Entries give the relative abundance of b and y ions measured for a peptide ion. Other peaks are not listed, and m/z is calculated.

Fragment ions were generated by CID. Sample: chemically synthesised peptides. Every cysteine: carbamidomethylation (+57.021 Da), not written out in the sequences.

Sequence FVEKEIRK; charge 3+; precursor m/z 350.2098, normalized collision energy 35
[147.113,4] = y1; [208.653,27] = y3^2; [247.144,19] = b2; [273.174,2] = y4^2
[303.214,5] = y2; [317.166,2] = b5^2; [337.221,28] = y5^2; [376.187,3] = b3
[401.743,100] = y6^2; [416.298,8] = y3; [451.758,80] = b7^2; [504.282,2] = b4
[545.341,7] = y4; [633.324,7] = b5; [673.436,2] = y5

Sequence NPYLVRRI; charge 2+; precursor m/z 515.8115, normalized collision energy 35
[375.166,67] = b3; [410.264,33] = y6^2; [543.373,33] = y4; [743.420,100] = b6

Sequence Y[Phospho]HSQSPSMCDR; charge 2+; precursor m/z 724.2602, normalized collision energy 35
[290.146,2] = y2; [381.096,100] = b2; [390.639,2] = b6^2; [434.155,1] = b7^2
[450.177,26] = y3; [468.128,12] = b3; [579.691,3] = b9^2; [581.217,5] = y4
[596.186,19] = b4; [602.745,12] = y10^2; [637.204,2] = b10^2; [668.249,6] = y5
[683.219,28] = b5; [765.302,66] = y6; [780.271,2] = b6; [852.334,55] = y7
[867.303,2] = b7; [980.392,41] = y8; [998.344,5] = b8; [1067.424,98] = y9
[1273.401,9] = b10

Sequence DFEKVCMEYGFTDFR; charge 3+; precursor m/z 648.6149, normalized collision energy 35
[260.624,3] = b4^2; [263.103,7] = b2; [322.187,12] = y2; [343.169,7] = y5^2
[371.680,6] = y6^2; [390.173,7] = b6^2; [392.145,4] = b3; [437.214,13] = y3
[453.211,31] = y7^2; [455.694,3] = b7^2; [517.733,9] = y8^2; [520.240,28] = b4
[538.262,38] = y4; [583.253,18] = y9^2; [601.746,49] = b9^2; [619.309,13] = b5
[630.257,100] = b10^2; [663.268,7] = y10^2; [685.330,32] = y5; [703.791,16] = b11^2
[712.802,4] = y11^2; [742.352,54] = y6; [754.315,26] = b12^2; [776.850,7] = y12^2
[779.339,10] = b6; [811.829,9] = b13^2; [841.371,24] = y13^2; [885.363,9] = b14^2
[905.415,29] = y7; [910.380,9] = b7; [914.905,3] = y14^2; [1034.458,7] = y8
[1039.422,22] = b8; [1202.486,3] = b9; [1259.507,3] = b10